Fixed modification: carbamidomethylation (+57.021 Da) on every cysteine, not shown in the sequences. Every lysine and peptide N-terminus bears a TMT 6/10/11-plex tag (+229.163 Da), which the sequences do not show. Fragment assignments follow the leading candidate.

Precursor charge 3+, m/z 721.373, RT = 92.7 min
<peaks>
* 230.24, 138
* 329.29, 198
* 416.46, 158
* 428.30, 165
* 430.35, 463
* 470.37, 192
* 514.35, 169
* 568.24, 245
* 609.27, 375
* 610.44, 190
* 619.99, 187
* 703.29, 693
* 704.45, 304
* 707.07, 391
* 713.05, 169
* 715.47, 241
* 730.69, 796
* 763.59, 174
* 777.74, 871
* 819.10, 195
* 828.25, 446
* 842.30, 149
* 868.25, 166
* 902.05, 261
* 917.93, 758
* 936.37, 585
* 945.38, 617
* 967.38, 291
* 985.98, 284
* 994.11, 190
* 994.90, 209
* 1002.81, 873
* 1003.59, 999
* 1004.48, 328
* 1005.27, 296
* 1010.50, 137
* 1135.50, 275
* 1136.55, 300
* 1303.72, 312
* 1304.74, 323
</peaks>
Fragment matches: 329.29 [b1]; 428.30 [b2]; 430.35 [b5++]; 514.35 [b7++]; 568.24 [y10++]; 609.27 [y5]; 610.44 [y5 iso1]; 619.99 [b10++]; 703.29 [b4]; 704.45 [b4 iso1]; 713.05 [b11++]; 715.47 [precursor-H2O+++]; 730.69 [y13++]; 777.74 [b12++]; 819.10 [b13-H2O++]; 828.25 [b13++]; 842.30 [b5-NH3]; 868.25 [y15++]; 917.93 [y16++]; 945.38 [b15++]; 985.98 [b16-NH3++ or b16-H2O++]; 994.90 [b16++]; 1010.50 [b7-NH3]; 1135.50 [y10]; 1303.72 [y12]
Candidates: {"VVCDRPAPGGWETFSVR": 0.99}
Chemical formula: C93[13C]4H149N26[15N]O27S
Explained intensity: 61%
Bond coverage: 11 of 16
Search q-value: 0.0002
Protein match: Fascin-like domain-containing protein (PAPYR_8497, A0ABQ8UF56)
Species: Paratrimastix pyriformis
Order taken from the database: C3-D4, P6-A7, P8-G10, F14-S15

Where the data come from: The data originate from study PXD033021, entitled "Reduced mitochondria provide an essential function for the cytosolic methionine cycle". The sample was prepared from Paratrimastix pyriformis. Digested with trypsin. Instrument = Orbitrap Fusion; fragmentation = CID. The fragment scans are low resolution (about ±0.5 m/z).